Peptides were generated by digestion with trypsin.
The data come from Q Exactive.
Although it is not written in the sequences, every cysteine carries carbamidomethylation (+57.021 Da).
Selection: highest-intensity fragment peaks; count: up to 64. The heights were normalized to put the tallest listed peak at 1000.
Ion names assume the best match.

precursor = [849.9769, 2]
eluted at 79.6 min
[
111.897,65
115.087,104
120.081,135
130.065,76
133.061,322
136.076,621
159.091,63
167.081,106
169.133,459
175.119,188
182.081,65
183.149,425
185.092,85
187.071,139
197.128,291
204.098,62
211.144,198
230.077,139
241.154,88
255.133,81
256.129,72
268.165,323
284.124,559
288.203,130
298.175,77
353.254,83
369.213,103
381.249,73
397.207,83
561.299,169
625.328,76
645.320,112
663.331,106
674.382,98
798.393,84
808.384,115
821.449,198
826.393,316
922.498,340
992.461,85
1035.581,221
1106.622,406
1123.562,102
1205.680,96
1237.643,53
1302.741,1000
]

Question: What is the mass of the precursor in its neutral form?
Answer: Subtract 1.00728 from the m/z and multiply the result by 2: 1697.939 Da.

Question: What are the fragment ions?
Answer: y1+ +R at 175.119, y2+ +L at 288.203, y5+ +GSE at 561.299, y6+ +L at 674.382, y7+ +F at 821.449, y8+ +T at 922.498, y9+ +L at 1035.581, y10+ +A at 1106.622, y11+ +V at 1205.680, y12+ +P at 1302.741, b2+ +AD at 187.071, b3+ +P at 284.124, b4+ +L at 397.207, a3+ at 256.129, a4+ at 369.213, internal PV-CO at 169.133, internal PL-CO at 183.149, internal PV at 197.128, internal PL at 211.144, internal PVA at 268.165, internal LPVA at 381.249, immonium F at 120.081

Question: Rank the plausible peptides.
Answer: {"ADPLPVALTFLGSELR": 0.99}

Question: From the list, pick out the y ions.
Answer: y1, y2, y5, y6, y7, y8, y9, y10, y11 and y12.